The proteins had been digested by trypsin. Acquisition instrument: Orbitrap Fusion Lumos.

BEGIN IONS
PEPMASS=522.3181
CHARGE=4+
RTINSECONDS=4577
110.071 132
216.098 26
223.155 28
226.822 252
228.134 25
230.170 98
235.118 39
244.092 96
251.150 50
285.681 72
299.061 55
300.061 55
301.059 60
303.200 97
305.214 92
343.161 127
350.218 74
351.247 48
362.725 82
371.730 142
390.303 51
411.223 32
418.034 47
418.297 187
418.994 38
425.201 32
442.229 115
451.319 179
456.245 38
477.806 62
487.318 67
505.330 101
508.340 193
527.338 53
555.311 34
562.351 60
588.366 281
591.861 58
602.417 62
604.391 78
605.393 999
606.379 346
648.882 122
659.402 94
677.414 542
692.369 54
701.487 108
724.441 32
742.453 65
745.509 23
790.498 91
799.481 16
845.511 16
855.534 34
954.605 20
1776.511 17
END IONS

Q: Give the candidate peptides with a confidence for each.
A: (tmtpro)-ISTAINEVVLHPGK(tmtpro)
Posterior probability: 0.99

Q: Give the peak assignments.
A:
451.319 → y1+
508.340 → y2+
605.393 → y3+
303.200 → y3++
742.453 → y4+
371.730 → y4++
855.534 → y5+
954.605 → y6+
477.806 → y6++
527.338 → y7++
591.861 → y8++
648.882 → y9++
418.297 → b1+
505.330 → b2+
606.379 → b3+
677.414 → b4+
790.498 → b5+
724.441 → y4-H2O+
487.318 → b2-H2O+
588.366 → b3-H2O+
659.402 → b4-H2O+
390.303 → a1+
216.098 → internal NE-CO
223.155 → internal LH-CO
228.134 → internal IN
235.118 → internal HP
244.092 → internal NE
251.150 → internal LH
343.161 → internal NEV
350.218 → internal VLH
442.229 → internal NEVV
456.245 → internal INEV
110.071 → imm(H)
305.214 → tag ion

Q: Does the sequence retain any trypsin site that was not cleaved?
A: Missed cleavages: none.

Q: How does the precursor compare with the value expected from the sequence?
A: Error in ppm: -0.5 (calculated m/z 522.3184).

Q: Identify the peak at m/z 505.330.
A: Identity of m/z 505.330: b2+ - the first 2 residues (IS), charge 1+.

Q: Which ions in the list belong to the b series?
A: b1, b2, b3, b4 and b5.